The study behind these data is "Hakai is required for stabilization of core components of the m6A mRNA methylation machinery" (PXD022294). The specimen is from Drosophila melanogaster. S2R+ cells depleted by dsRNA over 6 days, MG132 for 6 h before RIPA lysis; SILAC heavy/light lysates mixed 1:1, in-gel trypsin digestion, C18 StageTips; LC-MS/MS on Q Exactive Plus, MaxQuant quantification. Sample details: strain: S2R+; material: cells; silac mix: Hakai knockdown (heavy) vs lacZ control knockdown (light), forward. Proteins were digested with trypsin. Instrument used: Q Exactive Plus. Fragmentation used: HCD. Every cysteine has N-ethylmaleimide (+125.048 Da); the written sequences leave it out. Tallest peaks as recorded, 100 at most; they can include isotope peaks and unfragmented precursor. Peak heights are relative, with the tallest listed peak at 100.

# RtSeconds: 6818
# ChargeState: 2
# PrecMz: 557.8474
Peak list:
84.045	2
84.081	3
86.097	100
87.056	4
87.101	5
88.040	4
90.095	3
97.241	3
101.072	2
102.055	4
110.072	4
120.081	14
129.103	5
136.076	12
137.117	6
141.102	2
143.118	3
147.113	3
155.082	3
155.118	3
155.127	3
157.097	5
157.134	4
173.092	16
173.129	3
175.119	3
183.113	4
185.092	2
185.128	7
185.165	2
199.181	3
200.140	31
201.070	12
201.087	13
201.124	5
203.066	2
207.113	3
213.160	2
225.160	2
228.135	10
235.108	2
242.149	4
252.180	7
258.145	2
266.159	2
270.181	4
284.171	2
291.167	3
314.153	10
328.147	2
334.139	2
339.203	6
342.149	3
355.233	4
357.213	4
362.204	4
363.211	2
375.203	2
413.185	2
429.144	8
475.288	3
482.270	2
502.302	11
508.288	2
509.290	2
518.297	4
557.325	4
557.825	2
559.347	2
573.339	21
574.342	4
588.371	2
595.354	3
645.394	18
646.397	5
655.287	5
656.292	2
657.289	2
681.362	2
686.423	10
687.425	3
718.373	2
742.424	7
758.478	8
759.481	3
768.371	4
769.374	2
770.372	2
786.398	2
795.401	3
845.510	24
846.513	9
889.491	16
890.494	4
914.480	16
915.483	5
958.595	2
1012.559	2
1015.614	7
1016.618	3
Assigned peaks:
147.11	y1
291.17	y3
362.20	y4
475.29	y5
588.37	y6
645.39	y7
758.48	y8
845.51	y9
958.60	y10
1015.61	y11
157.10	b2
270.18	b3
357.21	b4
339.20	b4-18
129.10	a2
242.15	internal LAG
258.15	internal GIS
355.23	internal GLLA
84.08	imm(K-17)
86.10	imm(L/I)
87.10	imm(L/I) isotope
646.40	y7 isotope
759.48	y8 isotope
846.51	y9 isotope
1016.62	y11 isotope
Candidate peptides:
#1 VGISLGLLAGSK: 99%
Calculated mass: 1113.6758 Da
Precursor error: +4.0 ppm
Backbone bonds with an ion: 10 of 11
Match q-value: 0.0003
Observed mass: 1113.680 Da